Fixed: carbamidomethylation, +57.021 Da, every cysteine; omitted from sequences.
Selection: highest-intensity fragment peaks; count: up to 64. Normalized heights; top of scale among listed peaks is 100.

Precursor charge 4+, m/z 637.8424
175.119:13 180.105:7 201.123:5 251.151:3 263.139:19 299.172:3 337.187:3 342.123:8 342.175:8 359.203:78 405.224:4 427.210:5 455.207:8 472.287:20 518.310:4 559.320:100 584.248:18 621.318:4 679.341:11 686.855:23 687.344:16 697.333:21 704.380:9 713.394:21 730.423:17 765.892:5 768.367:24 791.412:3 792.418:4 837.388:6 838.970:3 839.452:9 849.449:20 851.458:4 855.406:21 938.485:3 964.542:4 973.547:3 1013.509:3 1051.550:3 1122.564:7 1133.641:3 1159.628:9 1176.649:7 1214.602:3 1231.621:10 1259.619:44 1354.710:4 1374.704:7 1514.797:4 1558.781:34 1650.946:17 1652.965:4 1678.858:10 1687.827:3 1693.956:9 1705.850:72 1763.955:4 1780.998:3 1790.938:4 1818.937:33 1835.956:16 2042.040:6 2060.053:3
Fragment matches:
| m/z | ion |
|---|---|
| 175.12 | y1 +R |
| 359.20 | y3 +PS |
| 180.11 | y3^2 |
| 472.29 | y4 +L |
| 559.32 | y5 +S |
| 730.42 | y6 +K(+43.01) |
| 1176.65 | y9 +WFL |
| 1693.96 | y14 |
| 1781.00 | y15 +S |
| 342.12 | b3 +M(+15.99)GH |
| 455.21 | b4 +I |
| 584.25 | b5 +E |
| 697.33 | b6 +L |
| 768.37 | b7 +A |
| 855.41 | b8 +S |
| 1122.56 | b11 +PVA |
| 1259.62 | b12 +H |
| 686.86 | b13^2 +I |
| 1558.78 | b14 +W |
| 1705.85 | b15 +F |
| 1818.94 | b16 +L |
| 342.18 | y3-NH3 |
| 713.39 | y6-NH3 |
| 973.55 | y8-NH3 |
| 1159.63 | y9-NH3 |
| 838.97 | y14-NH3^2 |
| 1763.96 | y15-NH3 |
| 837.39 | b8-H2O |
| 1687.83 | b15-H2O |
| 2060.05 | b18-NH3 |
| 427.21 | a4 |
| 1231.62 | a12 |
| 1790.94 | a16 |
| 201.12 | int SL |
| 251.15 | int HI |
| 405.22 | int PVAH |
| 518.31 | int PVAHI |
Ranked matches:
#1 M(+15.99)GHIELASPVAHIWFLK(+43.01)SLPSR (prob. 90%)
Mods: oxidation on M1 and carbamylation on K17
Chemical formula: C117H182N32O30S
Calculated monoisotopic mass: 2547.3420 Da
Error: -0.6 ppm
Share of listed intensity explained: 77%
Bond coverage: 16 of 21
Source protein: DNA-directed RNA polymerase subunit beta' (rpoC, Q9HWC9)
Protein positions: 102-123
Order taken from the database: M1-H3, P9-A11, P20-S21

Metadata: The sample comes from Pseudomonas aeruginosa BWHPSA046. Recorded for this sample: strain: PAO1; material: total cell lysate; extract: streptavidin enrichment of desthiobiotin-clicked proteins. Digestion was done with trypsin. Run on Q Exactive Plus. Fragments with a clear isotope pattern were recalculated as singly charged ions.